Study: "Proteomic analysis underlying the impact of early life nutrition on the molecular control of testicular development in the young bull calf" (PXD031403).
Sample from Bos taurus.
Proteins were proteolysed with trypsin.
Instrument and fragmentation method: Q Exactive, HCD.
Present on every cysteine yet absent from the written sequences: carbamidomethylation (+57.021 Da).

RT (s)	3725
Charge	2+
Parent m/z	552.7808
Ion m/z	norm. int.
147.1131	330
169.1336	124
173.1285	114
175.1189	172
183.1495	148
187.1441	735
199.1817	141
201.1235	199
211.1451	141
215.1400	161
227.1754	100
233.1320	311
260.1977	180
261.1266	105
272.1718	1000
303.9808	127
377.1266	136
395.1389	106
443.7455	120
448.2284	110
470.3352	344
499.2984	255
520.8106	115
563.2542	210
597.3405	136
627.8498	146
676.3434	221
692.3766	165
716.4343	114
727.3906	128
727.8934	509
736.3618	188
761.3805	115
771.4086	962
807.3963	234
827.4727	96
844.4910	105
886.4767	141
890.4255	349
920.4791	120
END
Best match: FSCILPDPR, probability 0.95
Mods: only the fixed ones | Elemental formula: C49H77N13O14S | Error: +3.3 ppm | Bonds covered: 4 of 8 | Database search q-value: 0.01 | Protein: Golgi brefeldin A resistant guanine nucleotide exchange factor 1 (GBF1, A0ABI0NXB0) | Measured neutral mass: 1103.547 Da
Assignments:
272.1718: y2
175.1189: y1
377.1266: b3-H2O
597.3405: y5
395.1389: b3